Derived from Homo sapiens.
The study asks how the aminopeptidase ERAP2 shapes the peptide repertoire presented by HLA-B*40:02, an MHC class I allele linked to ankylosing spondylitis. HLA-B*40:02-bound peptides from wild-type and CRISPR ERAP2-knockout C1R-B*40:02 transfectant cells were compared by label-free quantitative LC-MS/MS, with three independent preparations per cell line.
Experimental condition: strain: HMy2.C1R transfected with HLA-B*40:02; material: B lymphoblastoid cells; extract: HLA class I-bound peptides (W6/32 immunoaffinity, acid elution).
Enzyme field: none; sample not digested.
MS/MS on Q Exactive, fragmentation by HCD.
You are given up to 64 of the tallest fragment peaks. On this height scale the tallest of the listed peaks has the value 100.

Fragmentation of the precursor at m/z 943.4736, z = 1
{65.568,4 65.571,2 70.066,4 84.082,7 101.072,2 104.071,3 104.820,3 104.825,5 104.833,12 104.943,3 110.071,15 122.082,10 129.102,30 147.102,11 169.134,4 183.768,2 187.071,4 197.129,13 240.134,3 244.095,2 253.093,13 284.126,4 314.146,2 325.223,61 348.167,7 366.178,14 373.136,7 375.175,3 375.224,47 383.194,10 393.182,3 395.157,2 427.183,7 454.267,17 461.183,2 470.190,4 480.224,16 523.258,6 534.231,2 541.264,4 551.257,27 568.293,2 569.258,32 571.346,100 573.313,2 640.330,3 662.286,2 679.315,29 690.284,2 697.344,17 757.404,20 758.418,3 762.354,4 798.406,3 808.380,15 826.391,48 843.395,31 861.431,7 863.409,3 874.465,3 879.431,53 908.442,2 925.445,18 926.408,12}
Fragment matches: 375.224 -> y3 | 571.346 -> y5 | 757.404 -> y7 | 187.071 -> b2 | 244.095 -> b3 | 373.136 -> b4 | 470.190 -> b5 | 569.258 -> b6 | 697.344 -> b7 | 826.391 -> b8 | 551.257 -> b6-H2O | 808.380 -> b8-H2O | 541.264 -> a6 | 925.445 -> prec-H2O | 169.134 -> internal PV-CO | 197.129 -> internal PV | 284.126 -> internal GEP | 325.223 -> internal PVK | 383.194 -> internal GEPV | 454.267 -> internal EPVK | 70.066 -> immonium P | 84.082 -> immonium K-NH3
Best hit: GEGEPVKEV (confidence 99%)
Formula: C40H66N10O16
Error: +0.5 ppm
Matched intensity: 57%
Cleavages seen: 7 of 8
Protein: WW domain-binding protein 1 (WBP1, Q96G27)
Precursor neutral mass: 942.466 Da
Order taken from the database: G1-E2